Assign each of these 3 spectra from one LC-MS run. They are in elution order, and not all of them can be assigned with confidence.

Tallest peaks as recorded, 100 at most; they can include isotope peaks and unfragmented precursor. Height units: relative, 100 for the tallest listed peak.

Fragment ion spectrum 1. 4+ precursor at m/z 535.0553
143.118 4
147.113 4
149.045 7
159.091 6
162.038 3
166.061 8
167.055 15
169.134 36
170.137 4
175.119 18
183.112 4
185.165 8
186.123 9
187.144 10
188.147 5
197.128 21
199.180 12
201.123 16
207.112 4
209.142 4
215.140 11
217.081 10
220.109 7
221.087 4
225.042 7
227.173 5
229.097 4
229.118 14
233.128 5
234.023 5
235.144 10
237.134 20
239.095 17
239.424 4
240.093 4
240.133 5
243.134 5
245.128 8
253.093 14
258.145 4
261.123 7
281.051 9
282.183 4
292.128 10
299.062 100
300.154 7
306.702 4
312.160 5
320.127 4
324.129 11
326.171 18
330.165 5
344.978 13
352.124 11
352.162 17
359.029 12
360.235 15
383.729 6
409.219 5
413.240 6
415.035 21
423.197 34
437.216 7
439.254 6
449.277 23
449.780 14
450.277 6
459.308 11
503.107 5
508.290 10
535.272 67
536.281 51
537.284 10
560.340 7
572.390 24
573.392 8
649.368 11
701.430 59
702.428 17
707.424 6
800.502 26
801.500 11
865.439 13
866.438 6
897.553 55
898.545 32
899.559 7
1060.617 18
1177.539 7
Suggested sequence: VHDAILTDLVYPVEIVGKR (prob. 0.99)
Ions assigned: 701.43 = y6, 897.55 = y8, 423.20 = b4, 800.50 = y7, 572.39 = y5, 449.28 = y8++, 237.13 = b2, 326.17 = internal-PVE, 175.12 = y1, 1060.62 = y9, 352.16 = b3, 702.43 = y6 13C, 360.24 = y3, 449.78 = y8++ 13C, 865.44 = b8, 459.31 = y4, 801.50 = y7 13C, 649.37 = b6, 324.13 = internal-HDA, 573.39 = y5 13C, 437.22 = internal-HDAI, 300.15 = internal-DAI, 413.24 = internal-DAIL, 439.25 = internal-PVEI, 866.44 = b8 13C, 330.17 = internal-LTD, 209.14 = a2

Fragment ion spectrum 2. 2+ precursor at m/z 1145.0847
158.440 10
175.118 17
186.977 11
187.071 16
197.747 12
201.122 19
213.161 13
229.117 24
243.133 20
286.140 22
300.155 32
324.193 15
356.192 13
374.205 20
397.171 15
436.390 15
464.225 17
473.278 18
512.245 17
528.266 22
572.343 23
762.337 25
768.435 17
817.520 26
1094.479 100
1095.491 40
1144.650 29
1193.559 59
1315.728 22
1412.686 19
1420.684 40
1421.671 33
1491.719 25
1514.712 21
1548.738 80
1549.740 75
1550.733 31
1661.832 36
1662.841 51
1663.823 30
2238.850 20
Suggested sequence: EVLEGVLGANLVGFQSYSYSR as its M+1 isotope (prob. 0.99)
Ions assigned: 1094.48 = y9, 1548.74 = y14, 1549.74 = y14 13C, 1193.56 = y10, 1662.84 = y15 13C, 1095.49 = y9 13C, 1420.68 = y12, 1661.83 = y15, 300.16 = internal-LEG, 1550.73 = y14 13C2, 1491.72 = y13, 762.34 = y6, 229.12 = b2, 528.27 = b5, 286.14 = internal-EGV, 243.13 = internal-LE, 201.12 = a2, 175.12 = y1, 512.25 = y4, 187.07 = internal-EG, 324.19 = b3-H2O, 356.19 = internal-LGAN, 213.16 = internal-VL

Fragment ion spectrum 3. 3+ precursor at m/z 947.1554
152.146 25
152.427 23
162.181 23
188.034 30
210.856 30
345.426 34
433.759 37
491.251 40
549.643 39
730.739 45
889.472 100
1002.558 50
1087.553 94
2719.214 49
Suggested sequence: QANFLREDLPYFTELLAEVVSQTR (prob. 0.60)
Ions assigned: 889.47 = y8, 1087.55 = b9, 1002.56 = y9, 491.25 = y4

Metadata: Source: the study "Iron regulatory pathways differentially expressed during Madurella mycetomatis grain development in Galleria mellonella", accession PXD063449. Sample source (organism): Madurella mycetomatis. Sample details: strain: MM55; material: mycelia; treatment: iron limitation; time: 7 days; medium: iron-deplete yeast nitrogen base with glucose and glutamine, pH 6.5; extract: SDS lysate, FASP tryptic digest. Enzyme: trypsin. Acquisition details: instrument Q Exactive, fragmentation HCD.